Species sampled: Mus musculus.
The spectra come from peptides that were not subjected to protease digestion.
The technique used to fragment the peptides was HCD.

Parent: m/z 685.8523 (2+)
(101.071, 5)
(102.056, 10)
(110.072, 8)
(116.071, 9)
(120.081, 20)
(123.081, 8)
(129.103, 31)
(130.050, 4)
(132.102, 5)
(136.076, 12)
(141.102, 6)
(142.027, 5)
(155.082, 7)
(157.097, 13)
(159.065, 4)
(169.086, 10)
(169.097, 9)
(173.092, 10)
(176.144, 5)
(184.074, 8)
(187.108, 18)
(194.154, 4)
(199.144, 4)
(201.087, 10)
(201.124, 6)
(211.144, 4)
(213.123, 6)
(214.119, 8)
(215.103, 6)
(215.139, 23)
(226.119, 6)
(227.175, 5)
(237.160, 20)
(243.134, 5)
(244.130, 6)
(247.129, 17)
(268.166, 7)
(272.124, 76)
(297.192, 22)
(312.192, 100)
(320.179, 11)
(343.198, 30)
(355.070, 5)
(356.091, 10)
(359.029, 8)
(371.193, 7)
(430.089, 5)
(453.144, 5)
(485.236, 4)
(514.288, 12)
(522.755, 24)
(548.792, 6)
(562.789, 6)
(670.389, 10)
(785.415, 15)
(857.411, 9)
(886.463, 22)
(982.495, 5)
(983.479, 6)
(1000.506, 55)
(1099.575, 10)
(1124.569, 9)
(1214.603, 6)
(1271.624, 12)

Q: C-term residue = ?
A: The residue is aspartate (D).

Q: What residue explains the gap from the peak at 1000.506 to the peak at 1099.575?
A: That is a gap of 99.069, so it matches valine (V) (residue mass 99.068).

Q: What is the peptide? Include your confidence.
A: VGDVNTDRPGLLD
P(correct): 0.99
Other contenders: none in contention

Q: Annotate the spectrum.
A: {"b(3)": 272.124, "y(9)": 1000.506, "a(2)": 129.103, "a(4)": 343.198, "y(8)": 886.463, "y(2)": 247.129, "y(7)": 785.415, "b(2)": 157.097, "y(5)": 514.288, "y(12)": 1271.624, "y(6)": 670.389, "y(10)": 1099.575, "b(11)": 1124.569, "b(8)": 857.411, "b(4)": 371.193, "internal-PGL": 268.166, "y(9)-NH3": 983.479, "b(11)^2+": 562.789, "a(3)": 244.130, "y(11)": 1214.603, "y(9)-H2O": 982.495, "b(5)": 485.236}

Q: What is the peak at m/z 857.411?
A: The ion b(8) gives the peak at m/z 857.411; it corresponds to the first 8 residues (VGDVNTDR), charge 1+.

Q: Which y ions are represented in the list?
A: y2, y5, y6, y7, y8, y9, y10, y11 and y12.